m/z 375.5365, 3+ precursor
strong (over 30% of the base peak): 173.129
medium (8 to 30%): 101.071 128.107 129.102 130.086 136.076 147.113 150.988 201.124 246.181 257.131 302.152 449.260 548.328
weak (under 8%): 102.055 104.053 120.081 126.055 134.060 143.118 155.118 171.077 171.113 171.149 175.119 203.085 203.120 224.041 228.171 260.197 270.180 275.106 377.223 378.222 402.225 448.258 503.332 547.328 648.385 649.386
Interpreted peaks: 147.113 -> y1, 503.332 -> y4, 129.102 -> y1-H2O, 130.086 -> y1-NH3, 648.385 -> y5-H2O, 102.055 -> a1, 136.076 -> immonium Y
Top hit: ESELYSLRK - 0.90
PTMs: none; Calculated mass: 1123.5873 Da; Precursor mass error: +0.3 ppm; Share of listed intensity explained: 17%; Protein's organism: Bacillus subtilis; Residues whose order the peaks leave open: E1-Y5, S6-R8

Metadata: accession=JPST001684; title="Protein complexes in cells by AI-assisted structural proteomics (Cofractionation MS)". Source species: Bacillus subtilis subsp. subtilis str. 168. Sample conditions: strain: 168. Proteins were proteolysed with trypsin. The mass spectrometer used for acquisition was Q Exactive.